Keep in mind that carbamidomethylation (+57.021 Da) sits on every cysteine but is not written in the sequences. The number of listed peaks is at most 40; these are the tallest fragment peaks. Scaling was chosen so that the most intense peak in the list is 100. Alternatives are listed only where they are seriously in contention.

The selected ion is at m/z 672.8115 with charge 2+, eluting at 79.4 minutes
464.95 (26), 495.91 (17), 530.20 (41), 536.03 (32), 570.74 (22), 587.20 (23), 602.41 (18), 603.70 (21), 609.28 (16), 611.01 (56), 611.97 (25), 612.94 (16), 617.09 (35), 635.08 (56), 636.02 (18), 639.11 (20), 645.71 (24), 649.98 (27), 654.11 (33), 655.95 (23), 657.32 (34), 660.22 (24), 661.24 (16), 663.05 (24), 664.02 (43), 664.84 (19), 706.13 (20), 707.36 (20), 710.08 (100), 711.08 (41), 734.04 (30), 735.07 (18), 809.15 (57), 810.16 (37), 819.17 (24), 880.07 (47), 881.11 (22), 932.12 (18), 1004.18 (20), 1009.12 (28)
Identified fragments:
mz,ion
495.91,y4
611.01,y5 +D
710.08,y6 +V
809.15,y7 +V
880.07,y8 +A
1009.12,y9 +E
464.95,b4
536.03,b5 +A
635.08,b6 +V
734.04,b7 +V
617.09,b6-H2O
611.97,y5 M+1
636.02,b6 M+1
711.08,y6 M+1
735.07,b7 M+1
810.16,y7 M+1
881.11,y8 M+1
Ranking:
#1 N(+0.98)GYEAVVDMFAK: 95%
PTMs: deamidation on N1; Chemical formula: C60H89N13O20S; Precursor error: +1.3 ppm; Cleavages seen: 6 of 11; Measured neutral mass: 1343.608 Da

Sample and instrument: Digestion: trypsin. Ions fragmented via CID. Fragment tolerance: 0.5 m/z.